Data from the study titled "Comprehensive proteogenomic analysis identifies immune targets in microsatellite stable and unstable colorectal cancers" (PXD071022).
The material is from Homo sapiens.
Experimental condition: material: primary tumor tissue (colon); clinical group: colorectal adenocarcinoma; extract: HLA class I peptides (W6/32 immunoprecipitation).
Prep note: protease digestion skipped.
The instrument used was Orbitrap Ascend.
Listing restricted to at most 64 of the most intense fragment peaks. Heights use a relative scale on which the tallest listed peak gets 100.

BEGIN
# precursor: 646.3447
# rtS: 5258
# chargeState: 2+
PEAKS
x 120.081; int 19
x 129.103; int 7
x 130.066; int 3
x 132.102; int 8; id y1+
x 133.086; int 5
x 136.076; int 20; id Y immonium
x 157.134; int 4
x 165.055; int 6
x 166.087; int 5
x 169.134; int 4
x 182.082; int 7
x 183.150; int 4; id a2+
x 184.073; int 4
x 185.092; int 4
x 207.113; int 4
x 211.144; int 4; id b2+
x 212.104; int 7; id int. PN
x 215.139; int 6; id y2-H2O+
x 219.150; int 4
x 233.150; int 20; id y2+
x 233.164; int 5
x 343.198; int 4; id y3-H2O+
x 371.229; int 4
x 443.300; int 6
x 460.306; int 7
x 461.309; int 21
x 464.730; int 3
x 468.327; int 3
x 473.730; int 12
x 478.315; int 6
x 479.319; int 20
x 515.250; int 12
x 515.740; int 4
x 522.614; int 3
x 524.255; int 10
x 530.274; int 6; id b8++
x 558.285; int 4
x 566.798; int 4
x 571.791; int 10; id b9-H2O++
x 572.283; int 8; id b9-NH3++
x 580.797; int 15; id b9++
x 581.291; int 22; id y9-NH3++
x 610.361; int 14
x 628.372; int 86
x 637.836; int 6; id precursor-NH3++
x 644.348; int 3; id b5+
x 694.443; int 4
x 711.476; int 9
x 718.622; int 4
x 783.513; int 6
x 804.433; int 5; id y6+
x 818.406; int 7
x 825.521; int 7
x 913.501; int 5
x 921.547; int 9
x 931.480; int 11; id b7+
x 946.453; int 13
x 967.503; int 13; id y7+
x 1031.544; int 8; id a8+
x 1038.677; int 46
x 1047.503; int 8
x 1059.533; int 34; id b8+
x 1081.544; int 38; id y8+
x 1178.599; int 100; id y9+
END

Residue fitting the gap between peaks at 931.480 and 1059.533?
The gap equals 128.053 and corresponds to glutamine (Q), which has a residue mass of 128.059.

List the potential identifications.
* LPNYRWTQTL [99%]

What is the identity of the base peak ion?
m/z 1178.599 corresponds to y9+, i.e. the last 9 residues (PNYRWTQTL), charge 1+.

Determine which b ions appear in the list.
b2, b5, b7, b8 and b9.

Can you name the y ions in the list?
y1, y2, y6, y7, y8 and y9.